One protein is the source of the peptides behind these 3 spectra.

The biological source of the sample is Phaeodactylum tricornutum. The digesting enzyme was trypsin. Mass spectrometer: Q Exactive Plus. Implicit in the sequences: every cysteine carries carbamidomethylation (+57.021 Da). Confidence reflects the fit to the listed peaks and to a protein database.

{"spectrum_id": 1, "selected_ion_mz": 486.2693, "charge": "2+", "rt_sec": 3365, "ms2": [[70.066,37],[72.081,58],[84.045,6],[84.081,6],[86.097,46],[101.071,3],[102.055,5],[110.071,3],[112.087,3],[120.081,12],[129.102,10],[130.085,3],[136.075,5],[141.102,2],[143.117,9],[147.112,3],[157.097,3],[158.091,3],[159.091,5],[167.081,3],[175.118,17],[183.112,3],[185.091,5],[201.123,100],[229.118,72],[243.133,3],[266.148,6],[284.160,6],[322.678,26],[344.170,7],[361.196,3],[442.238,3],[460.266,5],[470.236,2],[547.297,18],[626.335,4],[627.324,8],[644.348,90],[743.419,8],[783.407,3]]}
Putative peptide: DLVPSVWR
Match confidence: 0.99
Next best: -
Ions assigned: 201.123 [a2] | 644.348 [y5] | 229.118 [b2] | 72.081 [V immonium] | 86.097 [L/I immonium] | 70.066 [P immonium] | 322.678 [y5^2+] | 547.297 [y4] | 175.118 [y1] | 627.324 [y5-NH3] | 743.419 [y6] | 344.170 [y2-NH3] | 284.160 [int(VPS)] | 266.148 [int(VPS-H2O)] | 185.091 [int(PS)] | 159.091 [W immonium] | 460.266 [y3] | 626.335 [y5-H2O] | 157.097 [int(PS-CO)] | 158.091 [y1-NH3] | 361.196 [y2] | 167.081 [int(PS-H2O)] | 112.087 [R-NH3 immonium] | 470.236 [int(PSVW)]

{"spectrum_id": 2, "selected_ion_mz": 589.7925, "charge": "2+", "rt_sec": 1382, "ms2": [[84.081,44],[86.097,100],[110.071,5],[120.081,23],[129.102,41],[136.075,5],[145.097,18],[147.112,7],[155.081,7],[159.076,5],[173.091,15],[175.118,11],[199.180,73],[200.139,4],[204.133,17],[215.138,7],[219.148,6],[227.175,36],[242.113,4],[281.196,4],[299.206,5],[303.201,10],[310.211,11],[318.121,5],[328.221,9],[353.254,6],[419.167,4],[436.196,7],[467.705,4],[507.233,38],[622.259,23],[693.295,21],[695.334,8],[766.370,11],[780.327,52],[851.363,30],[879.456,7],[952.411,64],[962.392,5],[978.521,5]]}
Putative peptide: LLTASADATCR
Match confidence: 0.90
Next best: -
Ions assigned: 86.097 [L/I immonium] | 199.180 [a2] | 952.411 [y9] | 780.327 [y7] | 507.233 [y4] | 227.175 [b2] | 851.363 [y8] | 622.259 [y5] | 693.295 [y6] | 145.097 [int(TA-CO)] | 173.091 [int(TA)] | 310.211 [b3-H2O] | 175.118 [y1] | 328.221 [b3] | 155.081 [int(TA-H2O)] | 436.196 [y3] | 215.138 [int(LT)] | 159.076 [int(AS)] | 318.121 [y2-NH3] | 467.705 [y9-H2O^2+] | 419.167 [y3-NH3]
Another precursor seems to contribute: KAVIAGYGDVGK, charge 2, m/z 589.33; its peaks: 147.112 [y1] | 200.139 [b2] | 204.133 [y2] | 299.206 [b3] | 303.201 [y3] | 695.334 [y7] | 766.370 [y8] | 879.456 [y9] | 978.521 [y10]

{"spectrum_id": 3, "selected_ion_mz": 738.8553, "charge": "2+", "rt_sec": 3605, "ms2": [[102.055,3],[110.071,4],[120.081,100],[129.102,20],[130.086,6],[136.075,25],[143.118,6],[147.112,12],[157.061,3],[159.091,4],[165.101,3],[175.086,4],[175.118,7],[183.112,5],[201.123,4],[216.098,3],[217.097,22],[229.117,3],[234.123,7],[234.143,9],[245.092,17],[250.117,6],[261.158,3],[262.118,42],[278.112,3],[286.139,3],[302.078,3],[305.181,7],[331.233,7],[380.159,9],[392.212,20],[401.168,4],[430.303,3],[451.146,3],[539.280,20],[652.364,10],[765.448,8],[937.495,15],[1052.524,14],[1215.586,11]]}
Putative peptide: FNYDGDLLFSASK
Match confidence: 0.99
Next best: -
Ions assigned: 120.081 [F immonium] | 262.118 [b2] | 136.075 [Y immonium] | 392.212 [y4] | 539.280 [y5] | 129.102 [y1-H2O] | 245.092 [b2-NH3] | 937.495 [y9] | 1052.524 [y10] | 147.112 [y1] | 1215.586 [y11] | 652.364 [y6] | 234.143 [y2] | 765.448 [y7] | 305.181 [y3] | 234.123 [a2] | 130.086 [y1-NH3] | 250.117 [int(NY-CO)] | 401.168 [int(DGDL)] | 201.123 [int(DL-CO)] | 261.158 [int(LF)] | 229.117 [int(DL)] | 286.139 [int(GDL)] | 278.112 [int(NY)] | 451.146 [int(YDGD)]

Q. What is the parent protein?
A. Serine-threonine kinase receptor-associated protein (PTTT1_LOCUS19441, A0A8J9SUN8).

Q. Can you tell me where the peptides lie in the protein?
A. FNYDGDLLFSASK (17-29), DLVPSVWR (30-37), LLTASADATCR (66-76).

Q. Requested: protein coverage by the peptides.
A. Out of 293 residues, 32; that is 11%.